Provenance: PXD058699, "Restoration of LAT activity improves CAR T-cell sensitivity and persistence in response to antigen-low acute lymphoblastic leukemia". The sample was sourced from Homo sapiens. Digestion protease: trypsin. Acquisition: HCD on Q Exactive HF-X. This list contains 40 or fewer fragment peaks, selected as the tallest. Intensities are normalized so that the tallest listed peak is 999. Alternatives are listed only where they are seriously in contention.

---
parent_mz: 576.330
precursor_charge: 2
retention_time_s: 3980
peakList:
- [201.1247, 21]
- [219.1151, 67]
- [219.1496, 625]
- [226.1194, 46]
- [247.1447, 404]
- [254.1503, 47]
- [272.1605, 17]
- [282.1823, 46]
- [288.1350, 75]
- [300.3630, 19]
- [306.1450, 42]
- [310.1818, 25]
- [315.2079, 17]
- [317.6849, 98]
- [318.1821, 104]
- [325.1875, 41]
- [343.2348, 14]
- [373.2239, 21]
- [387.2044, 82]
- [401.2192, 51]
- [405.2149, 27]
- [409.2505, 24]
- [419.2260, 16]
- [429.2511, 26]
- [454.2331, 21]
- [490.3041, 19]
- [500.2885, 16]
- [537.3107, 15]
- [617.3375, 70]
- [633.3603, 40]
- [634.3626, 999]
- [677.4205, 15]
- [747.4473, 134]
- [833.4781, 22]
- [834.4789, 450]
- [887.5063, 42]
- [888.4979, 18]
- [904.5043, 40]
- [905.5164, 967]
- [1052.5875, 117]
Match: VFASLPQVER(+6) [99%]
Monoisotopic mass: 1150.6442 Da | Intensity explained: 93% | Residues whose order the peaks leave open: E9-R10
Peak annotations: int. SL 201.1247; int. FA 219.1151; a2 219.1496; int. PQ 226.1194; b2 247.1447; int. ASL-18 254.1503; int. ASL 272.1605; int. FAS-18 288.1350; int. FAS 306.1450; y2 310.1818; y5^2 317.6849; b3 318.1821; int. PQV 325.1875; b4-18 387.2044; b4 405.2149; y3 409.2505; int. PQVE 454.2331; b5-18 500.2885; y4 537.3107; y5-17 617.3375; y5 634.3626; y6 747.4473; y7 834.4789; y8-18 887.5063; y8-17 888.4979; y8 905.5164; y9 1052.5875